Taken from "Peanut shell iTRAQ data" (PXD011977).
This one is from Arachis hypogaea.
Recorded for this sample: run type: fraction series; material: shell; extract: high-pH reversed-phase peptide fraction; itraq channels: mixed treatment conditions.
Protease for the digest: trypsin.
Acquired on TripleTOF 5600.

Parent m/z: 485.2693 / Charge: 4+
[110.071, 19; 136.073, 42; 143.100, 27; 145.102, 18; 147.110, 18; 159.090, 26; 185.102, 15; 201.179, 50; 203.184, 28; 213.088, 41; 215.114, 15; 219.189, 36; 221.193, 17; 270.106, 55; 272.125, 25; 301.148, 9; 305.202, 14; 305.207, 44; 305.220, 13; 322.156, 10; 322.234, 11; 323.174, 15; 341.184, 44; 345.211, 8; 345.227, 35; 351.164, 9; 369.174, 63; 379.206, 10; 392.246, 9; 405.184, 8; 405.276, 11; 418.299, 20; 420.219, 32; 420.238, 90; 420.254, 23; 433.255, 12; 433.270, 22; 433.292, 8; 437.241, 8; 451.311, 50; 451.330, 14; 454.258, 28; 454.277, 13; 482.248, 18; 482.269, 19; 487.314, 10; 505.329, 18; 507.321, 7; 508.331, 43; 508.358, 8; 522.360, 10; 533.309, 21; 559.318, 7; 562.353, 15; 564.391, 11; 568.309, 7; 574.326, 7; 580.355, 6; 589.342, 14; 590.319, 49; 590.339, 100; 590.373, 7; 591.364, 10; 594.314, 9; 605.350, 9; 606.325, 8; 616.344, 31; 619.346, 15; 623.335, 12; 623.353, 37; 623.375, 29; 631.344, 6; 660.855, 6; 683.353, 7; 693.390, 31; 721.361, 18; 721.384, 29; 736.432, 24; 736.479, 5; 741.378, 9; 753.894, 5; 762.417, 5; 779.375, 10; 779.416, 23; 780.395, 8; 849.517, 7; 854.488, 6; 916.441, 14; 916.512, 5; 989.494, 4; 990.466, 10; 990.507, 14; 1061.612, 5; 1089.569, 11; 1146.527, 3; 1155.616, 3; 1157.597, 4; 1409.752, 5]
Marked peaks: 451.311 y1 | 508.331 y2 | 623.375 y3 | 736.432 y4 | 849.517 y5 | 420.238 b1 | 533.309 b2 | 590.339 b3 | 721.384 b4 | 990.507 b7 | 1089.569 b8 | 605.350 y3-H2O | 606.325 y3-NH3 | 392.246 a1 | 505.329 a2 | 562.353 a3 | 693.390 a4 | 270.106 internal PDG | 272.125 internal DGV | 369.174 internal PDGV | 305.207 intact tag
Peptide call: (itraq8)-DLGMPDGVLIN(deam)GK(itraq8)
Probability: 0.99
Other contenders: none
Theoretical neutral mass: 1937.0753 Da | Intensity explained: 37% | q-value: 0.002 | Order taken from the database: P5-G7